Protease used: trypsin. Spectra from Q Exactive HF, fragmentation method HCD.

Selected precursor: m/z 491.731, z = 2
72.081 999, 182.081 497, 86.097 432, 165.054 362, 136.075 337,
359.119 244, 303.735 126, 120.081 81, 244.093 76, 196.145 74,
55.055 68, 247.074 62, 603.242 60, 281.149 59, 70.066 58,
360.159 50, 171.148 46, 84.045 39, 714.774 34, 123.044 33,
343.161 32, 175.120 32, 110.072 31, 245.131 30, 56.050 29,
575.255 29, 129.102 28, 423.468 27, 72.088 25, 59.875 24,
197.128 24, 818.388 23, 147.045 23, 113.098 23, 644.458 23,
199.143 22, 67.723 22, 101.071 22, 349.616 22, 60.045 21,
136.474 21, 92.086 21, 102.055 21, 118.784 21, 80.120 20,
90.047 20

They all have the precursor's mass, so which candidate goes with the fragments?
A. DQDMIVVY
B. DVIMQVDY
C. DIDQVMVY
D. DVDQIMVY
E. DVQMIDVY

The peptide is DQDMIVVY (A). b and y ions matched: 5 for A, 1 for B, 2 for C, 2 for D and 3 for E.

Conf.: probable
Peak assignments:
m/z 72.081: immonium V
m/z 84.045: immonium Q-NH3
m/z 86.097: immonium L/I
m/z 101.071: immonium Q
m/z 136.075: immonium Y
m/z 171.148: int VV-CO
m/z 182.081: y(1)
m/z 199.143: int VV
m/z 244.093: b(2)
m/z 245.131: int MI
m/z 247.074: int DM
m/z 281.149: y(2)
m/z 359.119: b(3)
m/z 360.159: int DMI
m/z 603.242: b(5)